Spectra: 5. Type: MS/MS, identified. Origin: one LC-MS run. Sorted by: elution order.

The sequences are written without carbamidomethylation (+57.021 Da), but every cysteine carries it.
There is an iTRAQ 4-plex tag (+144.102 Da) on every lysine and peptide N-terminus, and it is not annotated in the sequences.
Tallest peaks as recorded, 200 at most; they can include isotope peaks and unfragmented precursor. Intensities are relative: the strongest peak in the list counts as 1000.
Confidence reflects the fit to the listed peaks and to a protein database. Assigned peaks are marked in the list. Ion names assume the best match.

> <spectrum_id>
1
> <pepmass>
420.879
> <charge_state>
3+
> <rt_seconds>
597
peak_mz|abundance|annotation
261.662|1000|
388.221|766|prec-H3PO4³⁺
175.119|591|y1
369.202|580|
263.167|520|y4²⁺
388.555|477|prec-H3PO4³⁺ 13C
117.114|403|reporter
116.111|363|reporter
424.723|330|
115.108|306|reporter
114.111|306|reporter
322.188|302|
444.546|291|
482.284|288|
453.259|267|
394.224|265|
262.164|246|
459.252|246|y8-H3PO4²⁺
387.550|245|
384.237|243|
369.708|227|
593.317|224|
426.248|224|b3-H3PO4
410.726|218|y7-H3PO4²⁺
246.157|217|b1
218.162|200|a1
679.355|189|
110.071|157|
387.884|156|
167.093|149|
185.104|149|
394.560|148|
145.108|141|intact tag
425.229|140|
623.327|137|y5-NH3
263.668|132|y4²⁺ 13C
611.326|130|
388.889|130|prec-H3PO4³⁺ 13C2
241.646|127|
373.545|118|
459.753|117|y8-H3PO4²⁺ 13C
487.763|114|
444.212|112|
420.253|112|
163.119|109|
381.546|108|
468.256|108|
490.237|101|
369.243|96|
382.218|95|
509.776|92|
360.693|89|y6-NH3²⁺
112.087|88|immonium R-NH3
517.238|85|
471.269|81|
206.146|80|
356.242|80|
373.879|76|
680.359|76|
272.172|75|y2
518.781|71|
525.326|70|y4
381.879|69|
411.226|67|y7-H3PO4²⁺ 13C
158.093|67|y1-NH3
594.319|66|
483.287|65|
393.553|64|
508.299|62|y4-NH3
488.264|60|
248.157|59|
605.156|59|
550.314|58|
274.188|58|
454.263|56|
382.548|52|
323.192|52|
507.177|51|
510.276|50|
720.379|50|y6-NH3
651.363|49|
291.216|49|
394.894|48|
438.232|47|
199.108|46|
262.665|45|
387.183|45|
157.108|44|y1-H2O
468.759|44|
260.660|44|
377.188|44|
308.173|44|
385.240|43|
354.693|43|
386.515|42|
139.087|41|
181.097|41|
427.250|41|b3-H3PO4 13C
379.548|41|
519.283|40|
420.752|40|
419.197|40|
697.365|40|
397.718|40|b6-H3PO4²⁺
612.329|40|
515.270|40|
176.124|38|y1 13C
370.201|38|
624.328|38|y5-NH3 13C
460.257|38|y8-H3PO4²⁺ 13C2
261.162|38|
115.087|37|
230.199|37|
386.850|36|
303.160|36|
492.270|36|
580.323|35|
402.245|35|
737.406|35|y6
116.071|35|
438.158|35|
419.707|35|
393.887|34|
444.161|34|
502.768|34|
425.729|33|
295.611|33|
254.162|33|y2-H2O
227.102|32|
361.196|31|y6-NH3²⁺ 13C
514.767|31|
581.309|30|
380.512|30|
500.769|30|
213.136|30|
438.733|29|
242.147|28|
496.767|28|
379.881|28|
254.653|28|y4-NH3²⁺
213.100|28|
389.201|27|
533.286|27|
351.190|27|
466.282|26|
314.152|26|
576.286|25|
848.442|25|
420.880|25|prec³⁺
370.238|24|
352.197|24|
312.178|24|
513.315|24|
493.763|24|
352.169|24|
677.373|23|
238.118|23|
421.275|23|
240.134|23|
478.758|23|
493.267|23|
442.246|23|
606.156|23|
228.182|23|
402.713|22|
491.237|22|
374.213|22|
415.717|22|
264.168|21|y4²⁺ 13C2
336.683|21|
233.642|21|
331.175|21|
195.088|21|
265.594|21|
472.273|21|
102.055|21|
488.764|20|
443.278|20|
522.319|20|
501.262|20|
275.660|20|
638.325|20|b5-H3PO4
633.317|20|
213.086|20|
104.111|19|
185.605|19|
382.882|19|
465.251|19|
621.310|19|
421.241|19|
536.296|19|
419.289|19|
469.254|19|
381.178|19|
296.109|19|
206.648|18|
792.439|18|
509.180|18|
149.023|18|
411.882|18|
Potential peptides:
1. TPT[Phospho]PDRPPR - confident, 98%
Bonds covered: 5 of 8 | Residues whose order the peaks leave open: P2-T3, P4-D5, R6-P7

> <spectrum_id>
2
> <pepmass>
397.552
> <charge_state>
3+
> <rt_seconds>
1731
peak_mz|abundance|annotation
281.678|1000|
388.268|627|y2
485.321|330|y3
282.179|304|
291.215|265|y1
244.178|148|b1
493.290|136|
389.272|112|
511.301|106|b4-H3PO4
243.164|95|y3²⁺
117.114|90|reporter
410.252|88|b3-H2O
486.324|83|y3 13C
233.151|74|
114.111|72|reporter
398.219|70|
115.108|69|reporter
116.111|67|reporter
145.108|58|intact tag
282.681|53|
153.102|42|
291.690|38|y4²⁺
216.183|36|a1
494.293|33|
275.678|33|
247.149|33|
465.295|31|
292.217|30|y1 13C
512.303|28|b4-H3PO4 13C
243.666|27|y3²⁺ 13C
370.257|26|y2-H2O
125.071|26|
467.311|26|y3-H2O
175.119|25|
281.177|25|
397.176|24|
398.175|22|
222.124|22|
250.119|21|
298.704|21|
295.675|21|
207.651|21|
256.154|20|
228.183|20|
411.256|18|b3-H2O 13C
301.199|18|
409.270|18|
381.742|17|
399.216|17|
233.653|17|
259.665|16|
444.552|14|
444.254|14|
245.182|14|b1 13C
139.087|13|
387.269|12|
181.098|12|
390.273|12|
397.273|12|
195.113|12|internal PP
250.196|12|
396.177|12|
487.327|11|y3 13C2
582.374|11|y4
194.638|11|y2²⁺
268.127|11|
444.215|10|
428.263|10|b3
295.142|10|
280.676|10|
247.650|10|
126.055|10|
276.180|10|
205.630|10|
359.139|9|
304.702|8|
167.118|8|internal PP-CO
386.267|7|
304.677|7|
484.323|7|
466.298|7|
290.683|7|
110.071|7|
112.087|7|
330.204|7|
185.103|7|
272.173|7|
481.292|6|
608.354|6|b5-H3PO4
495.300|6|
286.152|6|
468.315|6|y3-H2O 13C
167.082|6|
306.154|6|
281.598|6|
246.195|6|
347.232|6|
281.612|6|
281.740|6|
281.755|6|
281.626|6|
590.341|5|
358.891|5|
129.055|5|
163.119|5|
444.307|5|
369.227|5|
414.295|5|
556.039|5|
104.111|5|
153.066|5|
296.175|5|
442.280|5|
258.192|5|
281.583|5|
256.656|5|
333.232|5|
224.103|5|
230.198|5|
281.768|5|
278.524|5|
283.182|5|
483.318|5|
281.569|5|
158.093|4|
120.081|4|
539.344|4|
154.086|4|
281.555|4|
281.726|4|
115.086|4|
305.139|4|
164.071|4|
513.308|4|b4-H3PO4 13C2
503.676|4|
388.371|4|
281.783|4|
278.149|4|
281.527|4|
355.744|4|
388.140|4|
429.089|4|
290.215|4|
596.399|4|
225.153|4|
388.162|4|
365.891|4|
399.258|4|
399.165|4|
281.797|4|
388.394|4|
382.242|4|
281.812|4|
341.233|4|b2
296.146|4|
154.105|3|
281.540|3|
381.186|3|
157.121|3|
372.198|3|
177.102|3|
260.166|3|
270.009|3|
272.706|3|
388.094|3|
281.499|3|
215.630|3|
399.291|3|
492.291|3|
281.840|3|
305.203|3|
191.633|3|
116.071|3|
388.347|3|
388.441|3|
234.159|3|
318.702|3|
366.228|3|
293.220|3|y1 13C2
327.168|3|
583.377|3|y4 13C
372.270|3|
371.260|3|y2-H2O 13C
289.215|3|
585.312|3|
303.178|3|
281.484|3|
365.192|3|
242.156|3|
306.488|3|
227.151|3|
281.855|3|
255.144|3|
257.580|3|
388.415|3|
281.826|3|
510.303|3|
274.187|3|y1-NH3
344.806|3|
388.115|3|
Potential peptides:
1. VPST[Phospho]PPPK - fairly confident, 90%
2. VPS[Phospho]TPPPK - doubtful, 10%
Bonds covered: 7 of 7 | Residues whose order the peaks leave open: none

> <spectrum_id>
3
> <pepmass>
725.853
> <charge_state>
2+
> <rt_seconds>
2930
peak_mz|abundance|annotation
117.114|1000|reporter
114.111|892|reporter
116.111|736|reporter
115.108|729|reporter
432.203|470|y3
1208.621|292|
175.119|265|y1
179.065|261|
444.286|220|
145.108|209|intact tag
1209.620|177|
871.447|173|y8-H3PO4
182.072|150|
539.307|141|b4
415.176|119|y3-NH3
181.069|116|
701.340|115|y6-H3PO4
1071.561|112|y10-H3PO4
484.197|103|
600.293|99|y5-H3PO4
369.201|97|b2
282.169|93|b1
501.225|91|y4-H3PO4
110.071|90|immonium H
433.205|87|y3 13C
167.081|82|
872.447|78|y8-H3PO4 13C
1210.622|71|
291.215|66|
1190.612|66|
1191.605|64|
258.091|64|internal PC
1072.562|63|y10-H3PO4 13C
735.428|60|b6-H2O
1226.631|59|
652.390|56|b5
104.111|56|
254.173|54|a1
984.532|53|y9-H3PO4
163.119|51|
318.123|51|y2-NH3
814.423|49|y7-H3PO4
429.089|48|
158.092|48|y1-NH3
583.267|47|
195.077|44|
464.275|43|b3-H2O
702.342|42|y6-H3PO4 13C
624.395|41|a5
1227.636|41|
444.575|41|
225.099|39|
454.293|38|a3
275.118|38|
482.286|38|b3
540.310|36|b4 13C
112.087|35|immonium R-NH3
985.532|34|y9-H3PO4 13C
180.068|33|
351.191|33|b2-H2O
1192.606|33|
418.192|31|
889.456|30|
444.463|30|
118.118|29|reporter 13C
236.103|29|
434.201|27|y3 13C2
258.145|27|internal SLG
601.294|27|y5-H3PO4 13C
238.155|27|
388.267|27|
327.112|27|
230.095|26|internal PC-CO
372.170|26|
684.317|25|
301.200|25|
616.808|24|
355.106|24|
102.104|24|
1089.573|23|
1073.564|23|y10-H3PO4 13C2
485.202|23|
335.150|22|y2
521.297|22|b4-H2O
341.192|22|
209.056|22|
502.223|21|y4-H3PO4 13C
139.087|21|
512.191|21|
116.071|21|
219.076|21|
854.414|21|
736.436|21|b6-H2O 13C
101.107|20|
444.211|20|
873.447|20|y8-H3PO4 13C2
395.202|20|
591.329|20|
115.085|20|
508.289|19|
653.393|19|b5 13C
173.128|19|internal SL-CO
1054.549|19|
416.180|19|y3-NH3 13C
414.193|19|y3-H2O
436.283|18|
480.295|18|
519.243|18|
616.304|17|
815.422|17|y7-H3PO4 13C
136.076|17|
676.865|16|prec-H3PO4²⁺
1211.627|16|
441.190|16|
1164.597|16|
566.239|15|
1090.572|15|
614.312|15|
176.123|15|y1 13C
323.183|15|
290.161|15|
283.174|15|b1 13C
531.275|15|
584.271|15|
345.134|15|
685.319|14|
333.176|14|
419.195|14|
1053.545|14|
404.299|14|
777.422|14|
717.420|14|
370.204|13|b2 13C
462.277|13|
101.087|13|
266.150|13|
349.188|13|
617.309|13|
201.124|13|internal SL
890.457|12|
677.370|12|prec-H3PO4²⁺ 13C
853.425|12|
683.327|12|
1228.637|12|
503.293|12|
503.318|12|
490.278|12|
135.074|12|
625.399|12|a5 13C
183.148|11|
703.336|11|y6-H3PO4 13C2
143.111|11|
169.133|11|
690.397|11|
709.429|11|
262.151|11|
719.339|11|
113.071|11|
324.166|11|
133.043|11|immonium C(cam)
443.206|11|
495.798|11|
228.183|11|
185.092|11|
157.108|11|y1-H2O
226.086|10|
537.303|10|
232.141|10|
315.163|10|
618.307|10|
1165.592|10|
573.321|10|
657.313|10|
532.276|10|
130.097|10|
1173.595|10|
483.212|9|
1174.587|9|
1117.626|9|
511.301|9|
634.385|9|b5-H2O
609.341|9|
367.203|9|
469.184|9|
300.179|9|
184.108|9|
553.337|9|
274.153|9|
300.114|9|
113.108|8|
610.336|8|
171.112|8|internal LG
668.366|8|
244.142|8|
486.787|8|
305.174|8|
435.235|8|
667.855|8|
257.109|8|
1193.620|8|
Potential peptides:
1. HSLGLTVS[Phospho]PCR - confident, 98%
Bonds covered: 8 of 10 | Residues whose order the peaks leave open: T6-S8

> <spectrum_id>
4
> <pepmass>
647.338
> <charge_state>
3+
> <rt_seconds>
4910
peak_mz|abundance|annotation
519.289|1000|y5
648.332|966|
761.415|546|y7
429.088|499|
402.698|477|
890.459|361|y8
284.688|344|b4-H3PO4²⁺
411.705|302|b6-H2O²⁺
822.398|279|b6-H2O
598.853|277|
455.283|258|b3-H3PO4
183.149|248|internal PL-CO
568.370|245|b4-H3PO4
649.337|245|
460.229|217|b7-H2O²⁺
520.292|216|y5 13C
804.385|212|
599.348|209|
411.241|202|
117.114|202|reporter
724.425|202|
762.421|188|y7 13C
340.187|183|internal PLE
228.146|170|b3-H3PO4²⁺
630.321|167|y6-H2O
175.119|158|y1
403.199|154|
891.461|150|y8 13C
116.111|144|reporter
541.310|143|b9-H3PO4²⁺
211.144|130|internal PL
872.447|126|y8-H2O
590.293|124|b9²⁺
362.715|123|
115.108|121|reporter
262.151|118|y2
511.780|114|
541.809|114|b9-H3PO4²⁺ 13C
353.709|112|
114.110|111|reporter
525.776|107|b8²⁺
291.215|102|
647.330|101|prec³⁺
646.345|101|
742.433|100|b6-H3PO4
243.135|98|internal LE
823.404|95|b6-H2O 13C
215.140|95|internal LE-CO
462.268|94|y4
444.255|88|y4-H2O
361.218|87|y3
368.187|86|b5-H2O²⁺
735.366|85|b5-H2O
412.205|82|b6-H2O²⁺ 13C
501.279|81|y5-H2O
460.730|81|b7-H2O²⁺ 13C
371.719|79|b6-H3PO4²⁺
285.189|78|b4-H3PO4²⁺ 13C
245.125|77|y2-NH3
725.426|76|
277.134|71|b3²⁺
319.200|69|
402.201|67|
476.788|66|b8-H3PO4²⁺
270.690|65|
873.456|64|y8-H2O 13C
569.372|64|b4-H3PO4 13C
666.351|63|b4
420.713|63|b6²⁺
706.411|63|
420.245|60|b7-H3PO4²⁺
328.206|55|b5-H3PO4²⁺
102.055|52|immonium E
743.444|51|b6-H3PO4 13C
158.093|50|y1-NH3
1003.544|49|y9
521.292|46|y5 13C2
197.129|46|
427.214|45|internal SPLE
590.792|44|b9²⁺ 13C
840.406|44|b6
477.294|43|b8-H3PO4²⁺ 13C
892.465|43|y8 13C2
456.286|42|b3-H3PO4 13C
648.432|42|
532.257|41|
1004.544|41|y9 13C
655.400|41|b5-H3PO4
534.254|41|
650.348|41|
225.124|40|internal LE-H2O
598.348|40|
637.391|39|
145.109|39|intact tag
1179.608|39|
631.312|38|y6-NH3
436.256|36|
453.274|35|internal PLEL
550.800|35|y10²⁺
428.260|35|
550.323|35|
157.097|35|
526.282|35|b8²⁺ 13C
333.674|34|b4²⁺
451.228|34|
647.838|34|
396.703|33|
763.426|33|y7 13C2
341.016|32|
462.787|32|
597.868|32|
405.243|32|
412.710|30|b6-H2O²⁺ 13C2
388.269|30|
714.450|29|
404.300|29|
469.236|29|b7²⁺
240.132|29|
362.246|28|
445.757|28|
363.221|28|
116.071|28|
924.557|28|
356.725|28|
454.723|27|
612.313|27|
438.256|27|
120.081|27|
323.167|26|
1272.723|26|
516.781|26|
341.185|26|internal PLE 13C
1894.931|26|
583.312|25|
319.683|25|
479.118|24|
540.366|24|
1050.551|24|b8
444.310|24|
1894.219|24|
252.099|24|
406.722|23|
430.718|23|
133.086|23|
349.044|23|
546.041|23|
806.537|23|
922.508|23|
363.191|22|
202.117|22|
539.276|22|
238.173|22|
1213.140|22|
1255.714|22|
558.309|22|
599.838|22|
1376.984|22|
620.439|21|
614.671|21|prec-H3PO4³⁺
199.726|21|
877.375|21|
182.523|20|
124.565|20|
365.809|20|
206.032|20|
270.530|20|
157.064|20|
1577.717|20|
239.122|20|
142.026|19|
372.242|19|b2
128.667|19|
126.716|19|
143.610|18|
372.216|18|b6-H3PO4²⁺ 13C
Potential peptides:
1. RAT[Phospho]ISSPLELEGTVSR - confident, 99%
Bonds covered: 12 of 15 | Residues whose order the peaks leave open: R1-A2, L10-E11

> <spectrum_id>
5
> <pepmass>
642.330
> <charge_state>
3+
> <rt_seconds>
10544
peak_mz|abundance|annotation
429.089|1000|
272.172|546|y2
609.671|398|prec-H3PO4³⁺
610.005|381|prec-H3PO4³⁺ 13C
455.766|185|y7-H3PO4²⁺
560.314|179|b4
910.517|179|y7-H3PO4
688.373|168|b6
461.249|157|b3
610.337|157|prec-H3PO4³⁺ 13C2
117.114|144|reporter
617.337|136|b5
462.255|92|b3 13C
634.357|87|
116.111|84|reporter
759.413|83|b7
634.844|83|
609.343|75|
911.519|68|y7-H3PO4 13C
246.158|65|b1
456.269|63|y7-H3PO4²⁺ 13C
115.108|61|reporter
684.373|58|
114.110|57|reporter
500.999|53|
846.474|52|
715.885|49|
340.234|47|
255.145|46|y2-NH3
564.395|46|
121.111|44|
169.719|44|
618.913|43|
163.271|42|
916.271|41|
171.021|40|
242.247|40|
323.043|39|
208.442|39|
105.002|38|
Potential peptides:
1. TSQVGAASAPAKES[Phospho]PR - confident, 99%
Bonds covered: 7 of 15 | Residues whose order the peaks leave open: S2-Q3, S8-S14, P15-R16

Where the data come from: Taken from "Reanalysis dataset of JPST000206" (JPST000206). The specimen is from Homo sapiens. Quantitative phosphoproteomics comparing a metastatic clone of the colorectal cancer cell line HCT116 with its non-metastatic parent clone. IMAC phosphopeptide enrichment, iTRAQ labelling (metastatic 116/117, parent 114/115), SCX fractionation, reversed-phase LC-MS/MS on LTQ Orbitrap Velos with HCD or CID fragmentation. Sample details: strain: HCT116; material: cells; extract: IMAC phosphopeptide enrichment; itraq mix: metastatic clone (116, 117) and non-metastatic parent clone (114, 115). Digestion enzyme: trypsin. These spectra were measured on LTQ Orbitrap Velos.